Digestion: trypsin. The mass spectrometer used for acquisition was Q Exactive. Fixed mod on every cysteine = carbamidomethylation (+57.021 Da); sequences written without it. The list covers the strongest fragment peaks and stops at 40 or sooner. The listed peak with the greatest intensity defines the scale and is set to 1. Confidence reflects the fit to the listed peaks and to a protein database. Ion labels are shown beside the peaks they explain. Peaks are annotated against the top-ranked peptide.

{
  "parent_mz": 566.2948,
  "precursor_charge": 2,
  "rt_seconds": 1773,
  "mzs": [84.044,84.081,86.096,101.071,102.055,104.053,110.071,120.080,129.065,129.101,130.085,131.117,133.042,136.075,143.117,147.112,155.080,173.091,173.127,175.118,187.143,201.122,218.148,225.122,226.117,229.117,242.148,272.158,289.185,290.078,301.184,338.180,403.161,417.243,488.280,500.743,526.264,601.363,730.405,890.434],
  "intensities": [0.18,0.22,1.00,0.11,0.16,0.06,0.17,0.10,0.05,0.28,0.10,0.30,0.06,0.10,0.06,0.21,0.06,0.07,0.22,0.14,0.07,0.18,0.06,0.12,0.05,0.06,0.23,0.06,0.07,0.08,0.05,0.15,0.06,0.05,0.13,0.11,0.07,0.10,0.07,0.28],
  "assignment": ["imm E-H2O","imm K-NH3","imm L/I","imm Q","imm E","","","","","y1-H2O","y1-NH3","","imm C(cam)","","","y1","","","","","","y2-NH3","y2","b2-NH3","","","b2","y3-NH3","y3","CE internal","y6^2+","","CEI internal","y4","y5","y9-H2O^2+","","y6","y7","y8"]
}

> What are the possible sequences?
#1 LQCEIAQAAK: almost certain

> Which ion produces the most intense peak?
The peak at m/z 86.096 is the ion imm L/I, which here means the immonium ion of leucine or isoleucine.

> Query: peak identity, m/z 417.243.
m/z 417.243 = y4; the last 4 residues (QAAK), charge 1+.

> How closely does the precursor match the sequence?
Calculated m/z: 566.2950; error: -0.3 ppm.